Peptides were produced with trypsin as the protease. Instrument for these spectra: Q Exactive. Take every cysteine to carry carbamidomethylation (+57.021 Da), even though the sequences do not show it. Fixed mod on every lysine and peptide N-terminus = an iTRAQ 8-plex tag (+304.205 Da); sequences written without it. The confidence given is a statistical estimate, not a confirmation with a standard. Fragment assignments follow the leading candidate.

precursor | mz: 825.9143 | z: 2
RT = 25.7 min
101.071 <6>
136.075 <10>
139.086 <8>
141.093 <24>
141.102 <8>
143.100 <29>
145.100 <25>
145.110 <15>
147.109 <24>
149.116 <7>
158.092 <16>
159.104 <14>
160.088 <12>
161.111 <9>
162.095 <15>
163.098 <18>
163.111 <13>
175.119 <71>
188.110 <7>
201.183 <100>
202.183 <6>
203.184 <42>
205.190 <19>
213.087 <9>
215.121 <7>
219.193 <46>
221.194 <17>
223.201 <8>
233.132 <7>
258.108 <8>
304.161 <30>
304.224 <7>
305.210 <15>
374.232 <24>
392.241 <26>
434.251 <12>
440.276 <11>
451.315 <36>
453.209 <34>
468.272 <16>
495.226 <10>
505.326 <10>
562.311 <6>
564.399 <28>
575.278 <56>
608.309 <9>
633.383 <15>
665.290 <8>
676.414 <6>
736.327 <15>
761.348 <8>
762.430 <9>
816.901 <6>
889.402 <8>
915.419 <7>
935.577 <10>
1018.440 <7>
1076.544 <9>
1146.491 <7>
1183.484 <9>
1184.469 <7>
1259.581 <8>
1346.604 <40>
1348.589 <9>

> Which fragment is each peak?
y1 = 175.119; y2 = 304.161; y5 = 575.278; y7 = 761.348; y8 = 889.402; y9 = 1018.440; y10 = 1146.491; y11 = 1259.581; b1 = 392.241; b2 = 505.326; b3 = 633.383; b4 = 762.430; b7 = 1076.544; y1-NH3 = 158.092; precursor-H2O²⁺ = 816.901; ADA internal = 258.108; immonium Q = 101.071; cleaved tag = 305.210

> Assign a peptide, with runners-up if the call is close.
SLQEQADAAEER
Reliability: 99%

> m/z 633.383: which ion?
Assignment for m/z 633.383: b3, i.e. the first 3 residues (SLQ), charge 1+.

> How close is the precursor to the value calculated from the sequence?
-1.4 ppm, based on a calculated m/z of 825.9154.

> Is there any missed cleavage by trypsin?
None.

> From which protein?
Isoform 5 of Tropomyosin alpha-1 chain (TPM1, P09493-5), residues 16 to 27.